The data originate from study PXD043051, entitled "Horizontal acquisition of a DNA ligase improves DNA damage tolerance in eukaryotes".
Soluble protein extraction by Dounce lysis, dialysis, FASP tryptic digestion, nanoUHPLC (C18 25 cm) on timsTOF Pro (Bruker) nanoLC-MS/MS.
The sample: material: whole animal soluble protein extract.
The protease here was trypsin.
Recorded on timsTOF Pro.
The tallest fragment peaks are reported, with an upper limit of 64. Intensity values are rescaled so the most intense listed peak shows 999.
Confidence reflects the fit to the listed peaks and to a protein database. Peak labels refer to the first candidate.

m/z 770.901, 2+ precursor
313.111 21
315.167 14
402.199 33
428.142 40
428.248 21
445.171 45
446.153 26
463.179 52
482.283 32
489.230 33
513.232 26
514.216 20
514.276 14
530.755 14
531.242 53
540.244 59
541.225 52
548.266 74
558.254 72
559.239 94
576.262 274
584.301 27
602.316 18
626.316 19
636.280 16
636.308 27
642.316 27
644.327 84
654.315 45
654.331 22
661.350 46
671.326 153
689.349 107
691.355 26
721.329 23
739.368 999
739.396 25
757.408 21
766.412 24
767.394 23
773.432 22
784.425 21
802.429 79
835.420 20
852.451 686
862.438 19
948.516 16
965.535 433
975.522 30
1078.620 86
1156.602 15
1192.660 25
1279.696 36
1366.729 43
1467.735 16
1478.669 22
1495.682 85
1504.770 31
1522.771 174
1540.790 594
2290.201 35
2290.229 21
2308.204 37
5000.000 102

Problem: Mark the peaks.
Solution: y4 (482.283), y5 +C[Carbamidomethyl] (642.316), y6 +P (739.368), y7 +L (852.451), y8 +I (965.535), y9 +I (1078.620), y10 +N (1192.660), y11 +S (1279.696), y12 +S (1366.729), b5 (463.179), b6 +I (576.262), b7 +I (689.349), b8 +L (802.429), y7-NH3 (835.420), y8-NH3 (948.516), b5-H2O (445.171), b5-NH3 (446.153), b6-H2O (558.254), b6-NH3 (559.239), b8-H2O (784.425), a6 (548.266), a7 (661.350), precursor (1540.790), internal SNI (315.167), internal SSNI (402.199), internal SNII (428.248)

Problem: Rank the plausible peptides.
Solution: SSSSNIILPC[Carbamidomethyl]HVAR
Confidence: secure, 99%